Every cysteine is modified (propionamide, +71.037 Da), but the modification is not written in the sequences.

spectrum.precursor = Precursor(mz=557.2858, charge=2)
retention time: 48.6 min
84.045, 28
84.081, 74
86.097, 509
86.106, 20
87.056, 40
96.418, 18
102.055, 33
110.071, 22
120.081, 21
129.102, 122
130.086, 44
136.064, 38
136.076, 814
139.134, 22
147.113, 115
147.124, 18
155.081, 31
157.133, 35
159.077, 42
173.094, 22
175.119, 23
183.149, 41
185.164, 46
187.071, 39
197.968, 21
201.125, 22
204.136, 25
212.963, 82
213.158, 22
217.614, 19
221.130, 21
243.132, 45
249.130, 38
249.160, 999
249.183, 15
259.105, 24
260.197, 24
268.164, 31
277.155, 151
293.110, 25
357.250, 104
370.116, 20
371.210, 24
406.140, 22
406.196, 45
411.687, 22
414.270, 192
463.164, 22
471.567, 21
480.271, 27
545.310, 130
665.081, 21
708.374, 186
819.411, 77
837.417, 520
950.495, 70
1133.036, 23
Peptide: YIEYMGPIK
Match confidence: 99%
Chemical formula: C53H80N10O14S
Calculated monoisotopic mass: 1112.5576 Da
Error: -0.5 ppm
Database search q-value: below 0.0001
From protein: 15-hydroxyprostaglandin dehydrogenase [NAD(+)] (HPGD, Q3T0C2)
Neutral mass: 1112.557 Da
Order taken from the database: none
Marked peaks: a2 (249.160), immonium Y (136.076), y7 (837.417), immonium L/I (86.097), y4 (414.270), y6 (708.374), b2 (277.155), y5 (545.310), y1-H2O (129.102), y1 (147.113), y3 (357.250), y7-H2O (819.411), immonium K-NH3 (84.081), y8 (950.495), b3 (406.196), IE internal (243.132), y1-NH3 (130.086), immonium E (102.055), GPI internal (268.164), GP internal (155.081), immonium E-H2O (84.045), y2 (260.197)

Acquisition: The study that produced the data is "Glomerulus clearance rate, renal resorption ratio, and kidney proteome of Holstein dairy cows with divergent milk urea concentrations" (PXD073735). In terms of species, the sample is from Bos taurus. Experimental condition: strain: German Holstein; material: kidney cortex and medulla; medium: total mixed ration, 15% crude protein. Digestion was done with trypsin. Spectrometer: Q Exactive HF.